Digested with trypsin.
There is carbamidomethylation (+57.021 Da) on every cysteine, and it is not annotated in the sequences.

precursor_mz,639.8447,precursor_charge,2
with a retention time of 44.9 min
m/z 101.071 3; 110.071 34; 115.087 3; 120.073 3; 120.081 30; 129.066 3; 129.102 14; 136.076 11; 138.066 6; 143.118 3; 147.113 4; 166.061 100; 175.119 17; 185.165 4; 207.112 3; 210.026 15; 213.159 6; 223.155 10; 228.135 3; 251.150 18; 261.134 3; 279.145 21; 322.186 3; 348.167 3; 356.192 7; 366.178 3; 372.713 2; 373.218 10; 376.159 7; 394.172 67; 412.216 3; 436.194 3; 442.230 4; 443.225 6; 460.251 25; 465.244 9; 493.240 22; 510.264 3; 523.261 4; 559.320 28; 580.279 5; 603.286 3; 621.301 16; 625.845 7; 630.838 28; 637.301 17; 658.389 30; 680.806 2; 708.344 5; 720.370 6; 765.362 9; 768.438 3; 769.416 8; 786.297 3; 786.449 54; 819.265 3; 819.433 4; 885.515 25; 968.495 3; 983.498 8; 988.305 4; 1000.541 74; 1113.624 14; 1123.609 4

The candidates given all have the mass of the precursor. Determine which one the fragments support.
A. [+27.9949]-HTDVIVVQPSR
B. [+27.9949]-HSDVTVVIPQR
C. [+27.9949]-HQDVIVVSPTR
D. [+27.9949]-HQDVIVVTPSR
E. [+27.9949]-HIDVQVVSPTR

Chosen: E ([+27.9949]-HIDVQVVSPTR). Match counts for b and y ions: 3 for A, 3 for B, 10 for C, 9 for D and 16 for E.

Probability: 0.90
Fragment ions:
101.071: imm. Q
110.071: imm. H
138.066: a1
166.061: b1
175.119: y1
228.135: internal-VQ
251.150: a2
261.134: b2-H2O
279.145: b2
356.192: y3-NH3
366.178: a3
373.218: y3
376.159: b3-H2O
394.172: b3
442.230: internal-DVQV
443.225: y4-NH3
460.251: y4
465.244: a4
493.240: b4
559.320: y5
603.286: b5-H2O
621.301: b5
630.838: precursor-H2O^2
658.389: y6
720.370: b6
768.438: y7-H2O
769.416: y7-NH3
786.449: y7
819.433: b7
885.515: y8
1000.541: y9
1113.624: y10